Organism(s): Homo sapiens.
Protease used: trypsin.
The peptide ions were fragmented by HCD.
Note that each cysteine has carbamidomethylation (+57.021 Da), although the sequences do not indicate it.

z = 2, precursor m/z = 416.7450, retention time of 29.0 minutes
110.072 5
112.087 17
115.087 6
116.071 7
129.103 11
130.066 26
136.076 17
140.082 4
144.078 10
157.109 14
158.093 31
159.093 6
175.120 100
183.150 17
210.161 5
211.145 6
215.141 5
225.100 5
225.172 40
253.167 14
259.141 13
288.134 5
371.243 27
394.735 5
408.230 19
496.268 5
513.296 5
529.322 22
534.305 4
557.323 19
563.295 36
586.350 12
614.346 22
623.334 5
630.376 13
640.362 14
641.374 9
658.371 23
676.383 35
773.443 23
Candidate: RLTWTR - 99%
Mods: none | Monoisotopic mass: 831.4715 Da | Cleavages seen: 5 of 5 | Precursor neutral mass: 831.475 Da
Annotated peaks: [(112.087, "imm. R-NH3"), (157.109, "y1-H2O"), (158.093, "y1-NH3"), (159.093, "imm. W"), (175.120, "y1"), (215.141, "internal LT"), (253.167, "b2-NH3"), (259.141, "y2-NH3"), (288.134, "internal TW"), (371.243, "b3"), (408.230, "precursor-NH3 2+"), (557.323, "b4"), (563.295, "y4"), (630.376, "a5"), (640.362, "b5-H2O"), (658.371, "b5"), (676.383, "y5")]